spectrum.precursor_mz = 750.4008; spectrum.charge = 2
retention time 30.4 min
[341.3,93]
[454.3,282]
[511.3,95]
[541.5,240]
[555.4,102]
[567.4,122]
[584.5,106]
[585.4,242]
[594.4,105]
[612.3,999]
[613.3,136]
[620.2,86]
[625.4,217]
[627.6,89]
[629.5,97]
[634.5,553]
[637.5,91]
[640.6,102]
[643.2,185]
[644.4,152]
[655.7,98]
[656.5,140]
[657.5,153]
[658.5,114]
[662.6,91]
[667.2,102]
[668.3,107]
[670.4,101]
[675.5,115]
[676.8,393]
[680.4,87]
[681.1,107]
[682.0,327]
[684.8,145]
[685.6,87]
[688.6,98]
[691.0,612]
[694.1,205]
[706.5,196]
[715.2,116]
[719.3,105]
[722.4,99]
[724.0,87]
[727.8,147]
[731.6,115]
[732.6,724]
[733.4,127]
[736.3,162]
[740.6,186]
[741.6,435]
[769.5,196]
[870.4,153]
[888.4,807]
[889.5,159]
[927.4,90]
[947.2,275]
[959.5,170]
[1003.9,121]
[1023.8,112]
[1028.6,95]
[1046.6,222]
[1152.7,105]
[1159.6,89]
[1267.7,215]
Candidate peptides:
- KVIISAPANEEDIT	0.99
PTMs: none | Elemental formula: C65H110N16O24 | Precursor error: -0.6 ppm | Bond coverage: 7 of 13 | Taxon: Bacillus subtilis | Measured neutral mass: 1498.787 Da | Residues whose order the peaks leave open: K1-I3, P7-E11
Assignments: 612.3 = b(6), 888.4 = y(8), 691.0 = b(13)++, 634.5 = b(12)++, 741.6 = p-H2O++, 454.3 = b(4), 541.5 = b(5), 1046.6 = y(10), 1267.7 = b(12), 959.5 = y(9), 889.5 = y(8) 13C, 613.3 = b(6) 13C, 584.5 = a(6), 594.4 = b(6)-H2O, 1152.7 = b(11), 341.3 = b(3), 1159.6 = y(11)

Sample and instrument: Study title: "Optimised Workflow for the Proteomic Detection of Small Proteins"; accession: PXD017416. The sample originates from Bacillus subtilis subsp. subtilis str. 168. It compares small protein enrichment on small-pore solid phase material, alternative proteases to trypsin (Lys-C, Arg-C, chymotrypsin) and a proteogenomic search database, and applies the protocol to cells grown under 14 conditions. The sample: strain: 168 trp+; material: cells (intracellular proteins); extract: Arg-C digest; method: LTQ Orbitrap Elite, CID. Protease used: trypsin. Fragmented by CID. Fragment masses are of low resolution, good to about 0.5 m/z.